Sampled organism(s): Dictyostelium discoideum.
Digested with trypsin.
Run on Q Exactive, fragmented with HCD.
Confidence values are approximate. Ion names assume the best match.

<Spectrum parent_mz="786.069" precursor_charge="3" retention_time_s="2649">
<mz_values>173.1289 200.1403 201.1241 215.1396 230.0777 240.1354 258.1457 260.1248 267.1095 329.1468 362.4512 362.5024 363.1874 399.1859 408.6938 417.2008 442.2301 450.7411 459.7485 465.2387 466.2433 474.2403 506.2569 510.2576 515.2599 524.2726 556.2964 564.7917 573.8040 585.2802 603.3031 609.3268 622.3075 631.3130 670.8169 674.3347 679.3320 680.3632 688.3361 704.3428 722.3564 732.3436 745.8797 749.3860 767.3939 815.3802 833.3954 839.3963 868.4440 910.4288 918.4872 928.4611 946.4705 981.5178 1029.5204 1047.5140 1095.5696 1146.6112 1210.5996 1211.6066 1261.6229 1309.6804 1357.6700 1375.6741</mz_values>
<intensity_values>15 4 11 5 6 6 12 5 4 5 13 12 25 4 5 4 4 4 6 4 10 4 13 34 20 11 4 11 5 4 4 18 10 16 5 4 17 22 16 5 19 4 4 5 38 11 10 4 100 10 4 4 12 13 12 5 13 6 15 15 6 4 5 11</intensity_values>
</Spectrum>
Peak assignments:
- 173.1289: TV-CO internal
- 200.1403: KA internal
- 201.1241: TV internal
- 215.1396: TI internal
- 230.0777: DN internal
- 240.1354: b2-H2O
- 258.1457: b2
- 260.1248: TSA internal
- 267.1095: HE internal
- 329.1468: VDN internal
- 363.1874: y3
- 417.2008: b7²⁺
- 442.2301: VDNI internal
- 466.2433: b4
- 510.2576: y4
- 515.2599: b9-H2O²⁺
- 524.2726: b9²⁺
- 564.7917: b10-H2O²⁺
- 573.8040: b10²⁺
- 603.3031: b5
- 609.3268: y5
- 622.3075: b11-H2O²⁺
- 631.3130: b11²⁺
- 679.3320: b12-H2O²⁺
- 680.3632: y6
- 688.3361: b12²⁺
- 732.3436: b6
- 749.3860: y7-H2O
- 767.3939: y7
- 815.3802: b7-H2O
- 833.3954: b7
- 868.4440: y8
- 918.4872: a8
- 928.4611: b8-H2O
- 946.4705: b8
- 981.5178: y9
- 1029.5204: b9-H2O
- 1047.5140: b9
- 1095.5696: y10
- 1210.5996: y11
- 1211.6066: y11+i
- 1261.6229: b11
- 1309.6804: y12
- 1357.6700: b12-H2O
- 1375.6741: b12
Hits:
1) EKAHHETITVDNITSAVFSEK | 99%
Modified residues: none; Molecular formula: C102H162N28O36; Theoretical neutral mass: 2355.1707 Da; Cleavages seen: 16 of 20; Organism: Dictyostelium discoideum; Precursor neutral mass: 2355.185 Da